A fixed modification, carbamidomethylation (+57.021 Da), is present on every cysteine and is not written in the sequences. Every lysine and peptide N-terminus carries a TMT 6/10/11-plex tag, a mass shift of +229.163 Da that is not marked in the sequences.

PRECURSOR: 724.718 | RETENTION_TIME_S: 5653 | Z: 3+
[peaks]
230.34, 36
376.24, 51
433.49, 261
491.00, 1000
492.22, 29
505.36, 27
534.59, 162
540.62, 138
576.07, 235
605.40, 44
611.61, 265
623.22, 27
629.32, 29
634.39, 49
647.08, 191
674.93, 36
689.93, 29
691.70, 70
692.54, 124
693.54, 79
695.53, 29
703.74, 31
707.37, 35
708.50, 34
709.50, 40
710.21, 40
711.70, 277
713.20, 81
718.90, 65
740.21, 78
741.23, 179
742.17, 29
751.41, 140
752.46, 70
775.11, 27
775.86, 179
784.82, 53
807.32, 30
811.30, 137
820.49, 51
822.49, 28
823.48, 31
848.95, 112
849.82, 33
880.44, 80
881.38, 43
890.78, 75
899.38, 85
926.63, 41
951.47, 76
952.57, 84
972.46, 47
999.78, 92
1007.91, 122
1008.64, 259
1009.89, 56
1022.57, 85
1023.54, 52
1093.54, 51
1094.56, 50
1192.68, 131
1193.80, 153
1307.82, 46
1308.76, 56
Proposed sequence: YKDDVAAAEGAFTAER, probability 99%
Modified residues: only the fixed ones | Molecular formula: C90[13C]8H152N22[15N]2O31 | Bonds covered: 12 of 15 | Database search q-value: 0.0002
Ion assignments: 433.49 -> b3++, 491.00 -> b4++, 540.62 -> b5++, 576.07 -> b6++, 605.40 -> y5-H2O, 611.61 -> b7++, 623.22 -> y5, 647.08 -> b8++, 711.70 -> b9++ or y14++, 718.90 -> precursor-H2O+++, 740.21 -> b10++, 751.41 -> y7, 752.46 -> y7 iso1, 775.86 -> b11++, 848.95 -> b12++, 880.44 -> y8, 881.38 -> y8 iso1, 899.38 -> b13++, 951.47 -> y9, 952.57 -> a4, 999.78 -> b15++, 1022.57 -> y10, 1023.54 -> y10 iso1, 1093.54 -> y11, 1192.68 -> y12, 1193.80 -> a7, 1307.82 -> y13

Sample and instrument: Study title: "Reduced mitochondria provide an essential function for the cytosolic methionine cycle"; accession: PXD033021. The biological material was derived from Paratrimastix pyriformis. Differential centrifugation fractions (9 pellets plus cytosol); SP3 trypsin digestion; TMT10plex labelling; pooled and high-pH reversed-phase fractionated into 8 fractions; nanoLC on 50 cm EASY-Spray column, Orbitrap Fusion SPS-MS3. Experimental condition: material: cells; tmt channels: differential centrifugation subcellular fractions (LOPIT). Proteins were cut into peptides with trypsin. How were the spectra acquired? On Orbitrap Fusion, using CID. The fragment scans are low resolution (about ±0.5 m/z).